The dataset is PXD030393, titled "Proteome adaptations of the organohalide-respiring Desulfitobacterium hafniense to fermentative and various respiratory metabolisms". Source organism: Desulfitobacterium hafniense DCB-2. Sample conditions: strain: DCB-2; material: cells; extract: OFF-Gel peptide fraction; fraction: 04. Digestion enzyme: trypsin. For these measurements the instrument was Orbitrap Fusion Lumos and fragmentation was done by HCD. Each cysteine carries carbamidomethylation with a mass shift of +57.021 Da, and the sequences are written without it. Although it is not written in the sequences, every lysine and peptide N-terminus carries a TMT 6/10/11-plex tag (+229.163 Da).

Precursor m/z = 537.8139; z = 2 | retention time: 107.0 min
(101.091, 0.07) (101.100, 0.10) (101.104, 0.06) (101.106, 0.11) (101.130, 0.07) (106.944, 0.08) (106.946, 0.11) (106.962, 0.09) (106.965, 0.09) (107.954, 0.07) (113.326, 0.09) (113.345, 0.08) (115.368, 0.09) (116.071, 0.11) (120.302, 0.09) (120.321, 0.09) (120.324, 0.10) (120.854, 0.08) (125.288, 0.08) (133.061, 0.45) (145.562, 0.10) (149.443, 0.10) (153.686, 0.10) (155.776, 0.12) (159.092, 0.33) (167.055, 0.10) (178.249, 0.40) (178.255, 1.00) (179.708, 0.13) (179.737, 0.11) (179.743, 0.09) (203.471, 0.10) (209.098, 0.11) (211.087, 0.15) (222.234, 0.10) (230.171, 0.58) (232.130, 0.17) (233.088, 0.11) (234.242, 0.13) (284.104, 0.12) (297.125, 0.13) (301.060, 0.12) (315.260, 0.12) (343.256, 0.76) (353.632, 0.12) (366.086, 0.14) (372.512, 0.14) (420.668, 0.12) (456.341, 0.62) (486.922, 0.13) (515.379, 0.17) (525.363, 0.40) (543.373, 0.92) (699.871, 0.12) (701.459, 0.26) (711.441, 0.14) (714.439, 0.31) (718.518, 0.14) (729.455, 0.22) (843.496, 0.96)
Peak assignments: 133.061: y1 | 159.092: imm W | 230.171: cleaved tag | 232.130: y2 | 315.260: a1 | 343.256: b1 | 456.341: b2 | 515.379: a3 | 525.363: b3-18 | 543.373: b3 | 701.459: a4 | 711.441: b4-18 | 729.455: b4 | 843.496: b5
Best match: LISWNVN, probability 0.98
Mods: only the fixed ones
Formula: C47[13C]4H80N11[15N]O13
Monoisotopic mass: 1073.6072 Da
Error: +5.6 ppm
Intensity explained: 50%
Bond coverage: 6 of 6
Protein's organism: Desulfitobacterium hafniense
Observed mass: 1073.613 Da